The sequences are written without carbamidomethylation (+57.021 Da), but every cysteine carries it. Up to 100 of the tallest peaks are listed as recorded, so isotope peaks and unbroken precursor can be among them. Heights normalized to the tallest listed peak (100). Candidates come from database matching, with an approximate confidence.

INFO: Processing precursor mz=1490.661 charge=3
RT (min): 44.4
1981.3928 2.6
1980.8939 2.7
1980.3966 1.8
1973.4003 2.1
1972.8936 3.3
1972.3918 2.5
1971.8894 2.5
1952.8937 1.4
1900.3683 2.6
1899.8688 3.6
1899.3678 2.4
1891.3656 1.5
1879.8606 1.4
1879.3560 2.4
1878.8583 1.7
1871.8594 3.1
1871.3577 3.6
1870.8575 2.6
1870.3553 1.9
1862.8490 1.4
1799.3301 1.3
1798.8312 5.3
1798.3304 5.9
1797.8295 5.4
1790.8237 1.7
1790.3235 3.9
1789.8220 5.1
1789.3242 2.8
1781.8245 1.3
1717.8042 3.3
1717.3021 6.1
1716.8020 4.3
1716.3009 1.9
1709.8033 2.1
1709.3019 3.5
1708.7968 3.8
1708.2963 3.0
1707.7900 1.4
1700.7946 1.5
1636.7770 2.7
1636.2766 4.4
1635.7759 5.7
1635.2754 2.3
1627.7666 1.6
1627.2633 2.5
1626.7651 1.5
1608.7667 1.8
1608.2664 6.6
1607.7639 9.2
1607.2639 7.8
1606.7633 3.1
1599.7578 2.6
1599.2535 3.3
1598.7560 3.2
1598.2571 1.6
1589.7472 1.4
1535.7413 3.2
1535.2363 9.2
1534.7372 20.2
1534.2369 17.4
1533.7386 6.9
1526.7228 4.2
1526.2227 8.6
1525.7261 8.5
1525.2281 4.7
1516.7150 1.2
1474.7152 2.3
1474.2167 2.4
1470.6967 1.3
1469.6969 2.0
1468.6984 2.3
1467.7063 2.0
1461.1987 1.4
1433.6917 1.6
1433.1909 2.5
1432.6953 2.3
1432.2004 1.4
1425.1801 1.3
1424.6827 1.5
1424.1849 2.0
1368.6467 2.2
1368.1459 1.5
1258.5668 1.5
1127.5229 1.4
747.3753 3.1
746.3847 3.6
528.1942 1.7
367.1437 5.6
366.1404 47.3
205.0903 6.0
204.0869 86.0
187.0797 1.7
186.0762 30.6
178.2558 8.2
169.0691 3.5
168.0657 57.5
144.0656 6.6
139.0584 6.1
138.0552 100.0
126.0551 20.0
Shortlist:
* QFN(HexNAc4Hex4Fuc1)STFRSVSELPIMHQDWLNGKE	0.90
Share of listed intensity explained: 72%; Bond coverage: 3 of 23; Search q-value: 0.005
Matched peaks: y6 (746.3847), y12 (1467.7063), b13²⁺ (747.3753), ox HexNAc fragment (138.0552), ox HexNAc fragment (144.0656), ox HexNAc-2H2O (168.0657), ox HexNAc-H2O (186.0762), ox HexNAc (204.0869), ox HexHexNAc (366.1404), ox Hex2HexNAc (528.1942), Y0²⁺ (1432.2004), Y1²⁺ (1533.7386), Y1+Fuc²⁺ (1606.7633), Y2²⁺ (1635.2754), Y3²⁺ (1716.3009), ox HexNAc fragment isotope (139.0584), ox HexNAc-2H2O isotope (169.0691), ox HexNAc-H2O isotope (187.0797), ox HexNAc isotope (205.0903), ox HexHexNAc isotope (367.1437), Y0²⁺ isotope (1432.6953), Y0²⁺ 2nd isotope (1433.1909), Y0²⁺ 3rd isotope (1433.6917), y12 isotope (1468.6984), y12 2nd isotope (1469.6969), y12 3rd isotope (1470.6967), Y1²⁺ isotope (1534.2369), Y1²⁺ 2nd isotope (1534.7372), Y1²⁺ 3rd isotope (1535.2363), Y1+Fuc²⁺ isotope (1607.2639), Y1+Fuc²⁺ 2nd isotope (1607.7639), Y1+Fuc²⁺ 3rd isotope (1608.2664), Y2²⁺ isotope (1635.7759), Y2²⁺ 2nd isotope (1636.2766), Y2²⁺ 3rd isotope (1636.7770), Y3²⁺ isotope (1716.8020), Y3²⁺ 2nd isotope (1717.3021), Y3²⁺ 3rd isotope (1717.8042)

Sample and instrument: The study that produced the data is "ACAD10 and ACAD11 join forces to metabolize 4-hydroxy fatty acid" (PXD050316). Source organism: Homo sapiens. Recorded for this sample: material: cell lysate affinity pull-down; extract: anti-HA pull-down. Protease for the digest: Glu-C. MS2 spectra: HCD, acquired on Orbitrap Fusion Lumos.